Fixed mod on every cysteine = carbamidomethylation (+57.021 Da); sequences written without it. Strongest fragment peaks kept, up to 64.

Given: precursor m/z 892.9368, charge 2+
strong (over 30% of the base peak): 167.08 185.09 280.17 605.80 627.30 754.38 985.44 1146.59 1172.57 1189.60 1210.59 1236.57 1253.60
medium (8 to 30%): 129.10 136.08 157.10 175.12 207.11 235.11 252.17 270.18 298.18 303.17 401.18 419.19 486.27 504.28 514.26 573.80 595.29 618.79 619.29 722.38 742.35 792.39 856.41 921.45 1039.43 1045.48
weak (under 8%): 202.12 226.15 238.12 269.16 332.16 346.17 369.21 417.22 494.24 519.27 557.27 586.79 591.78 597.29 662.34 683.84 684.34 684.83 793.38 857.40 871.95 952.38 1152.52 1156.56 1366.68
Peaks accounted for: 175.12 y1 +R | 494.24 y4 +AM(ox)T | 595.29 y5 +T | 742.35 y6 +F | 856.41 y7 +N | 985.44 y8 +E | 1156.56 y9 +K(carb) | 1253.60 y10 +P | 627.30 y10++ | 1366.68 y11 +I | 683.84 y11++ | 235.11 b2 +YA | 332.16 b3 +P | 419.19 b4 +S | 921.45 y8-CH4SO | 1189.60 y10-CH4SO | 1236.57 y10-NH3 | 618.79 y10-NH3++ | 401.18 b4-H2O | 514.26 b5-H2O | 1172.57 b10-H2O | 586.79 b10-H2O++ | 207.11 a2 | 280.17 int(PSI-H2O) | 298.18 int(PSI) | 369.21 int(APSI) | 136.08 imm Y
Peptide matches:
1. YAPSIPK(carb)ENFTAM(ox)TR, 0.90
Modified residues: carbamylation on K7 and oxidation on M13
Chemical formula: C78H121N21O25S
Theoretical neutral mass: 1783.8563 Da
Matched intensity: 51%
Bond coverage: 11 of 14
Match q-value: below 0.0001
Residues the ladder does not order: Y1-A2, A12-T14

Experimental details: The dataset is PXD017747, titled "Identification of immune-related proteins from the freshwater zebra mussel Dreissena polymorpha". The sample is from Dreissena polymorpha. Cleaved with trypsin. Tandem mass spectra were obtained on Q Exactive HF.